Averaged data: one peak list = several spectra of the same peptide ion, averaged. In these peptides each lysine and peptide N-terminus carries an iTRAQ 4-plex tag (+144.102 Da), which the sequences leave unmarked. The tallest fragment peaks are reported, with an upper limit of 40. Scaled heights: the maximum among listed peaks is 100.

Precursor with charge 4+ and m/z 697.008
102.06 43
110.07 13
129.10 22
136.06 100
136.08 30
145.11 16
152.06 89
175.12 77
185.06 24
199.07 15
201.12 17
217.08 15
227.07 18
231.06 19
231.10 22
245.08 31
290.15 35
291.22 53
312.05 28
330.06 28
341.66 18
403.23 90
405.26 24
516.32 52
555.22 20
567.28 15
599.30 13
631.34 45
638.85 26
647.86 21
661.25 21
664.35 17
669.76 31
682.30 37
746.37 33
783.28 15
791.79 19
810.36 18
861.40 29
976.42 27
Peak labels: 175.12 y1 | 290.15 y2 | 403.23 y3 | 516.32 y4 | 631.34 y5 | 746.37 y6 | 861.40 y7 | 976.42 y8 | 567.28 b4 | 682.30 b5 | 341.66 b5^2 | 810.36 b6 | 783.28 b12^2 | 555.22 b9-H3PO4^2 | 669.76 b11-H3PO4^2 | 791.79 b13-H3PO4^2 | 217.08 int. DE-CO | 227.07 int. DE-H2O | 231.06 int. DD | 245.08 int. DE | 102.06 immonium E | 110.07 immonium H | 145.11 cleaved tag
Possible peptides:
  NHGNDQDS(+79.97)DNDEDEDDDDIIDR (99%)
Modifications: phosphorylation on S8 | Molecular formula: C100[13C]3H154N32[15N]O56P | Monoisotopic mass: 2784.0026 Da | Bond coverage: 12 of 21

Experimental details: Sample from Plasmodium falciparum. The spectra were recorded with HCD fragmentation.